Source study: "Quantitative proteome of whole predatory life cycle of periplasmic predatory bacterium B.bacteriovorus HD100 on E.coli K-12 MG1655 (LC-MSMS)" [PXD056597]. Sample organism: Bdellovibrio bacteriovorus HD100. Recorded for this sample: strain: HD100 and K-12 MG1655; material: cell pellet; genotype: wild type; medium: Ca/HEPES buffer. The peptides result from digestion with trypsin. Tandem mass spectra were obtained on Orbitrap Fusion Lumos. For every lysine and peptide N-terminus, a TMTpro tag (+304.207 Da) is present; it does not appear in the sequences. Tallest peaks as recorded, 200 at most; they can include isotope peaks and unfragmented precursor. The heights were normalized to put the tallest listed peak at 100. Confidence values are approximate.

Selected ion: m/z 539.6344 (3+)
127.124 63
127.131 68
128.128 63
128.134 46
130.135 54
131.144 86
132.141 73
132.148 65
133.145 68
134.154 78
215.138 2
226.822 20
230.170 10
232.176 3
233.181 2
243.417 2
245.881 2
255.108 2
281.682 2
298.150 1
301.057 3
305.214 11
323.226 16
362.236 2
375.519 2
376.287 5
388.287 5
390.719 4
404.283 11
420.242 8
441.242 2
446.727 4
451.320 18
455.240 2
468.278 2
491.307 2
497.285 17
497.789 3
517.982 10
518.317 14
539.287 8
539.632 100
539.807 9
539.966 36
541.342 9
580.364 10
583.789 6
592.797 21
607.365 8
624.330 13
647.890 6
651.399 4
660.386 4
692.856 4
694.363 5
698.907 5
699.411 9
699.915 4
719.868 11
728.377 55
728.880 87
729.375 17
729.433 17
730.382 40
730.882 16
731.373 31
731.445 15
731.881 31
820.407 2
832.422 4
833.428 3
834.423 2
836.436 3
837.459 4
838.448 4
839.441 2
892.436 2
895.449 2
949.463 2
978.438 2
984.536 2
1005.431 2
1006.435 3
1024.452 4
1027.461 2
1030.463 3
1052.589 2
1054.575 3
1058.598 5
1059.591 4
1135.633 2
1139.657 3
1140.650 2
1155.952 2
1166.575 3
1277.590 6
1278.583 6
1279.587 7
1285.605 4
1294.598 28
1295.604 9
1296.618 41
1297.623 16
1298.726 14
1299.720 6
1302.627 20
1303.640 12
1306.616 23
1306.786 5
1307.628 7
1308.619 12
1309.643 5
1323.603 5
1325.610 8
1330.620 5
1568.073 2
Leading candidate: GFDREGAEK
Probability: 90%
Mods: only the fixed ones
Molecular formula: C58[13C]14H115N15[15N]4O22
Precursor error: -0.1 ppm
Source protein: Alanine racemase (alr, Q6MIN0)
Protein positions: 86-94
Organism: Bdellovibrio bacteriovorus
Neutral mass: 1615.881 Da
Order taken from the database: F2-D3
Explained peaks:
* 127.124 = reporter ion
* 127.131 = reporter ion
* 128.128 = reporter ion
* 128.134 = reporter ion
* 130.135 = reporter ion
* 131.144 = reporter ion
* 132.141 = reporter ion
* 132.148 = reporter ion
* 133.145 = reporter ion
* 134.154 = reporter ion
* 281.682 = y2-H2O 2+
* 305.214 = intact tag
* 362.236 = b1
* 390.719 = b4 2+
* 446.727 = b5-NH3 2+
* 451.320 = y1
* 455.240 = b5 2+
* 497.285 = y6 2+
* 497.789 = y6 2+ isotope
* 539.632 = precursor 3+
* 539.966 = precursor 3+ isotope
* 580.364 = y2
* 583.789 = b8 2+
* 624.330 = b3
* 651.399 = y3
* 837.459 = y5
* 949.463 = b6-NH3
* 1166.575 = b8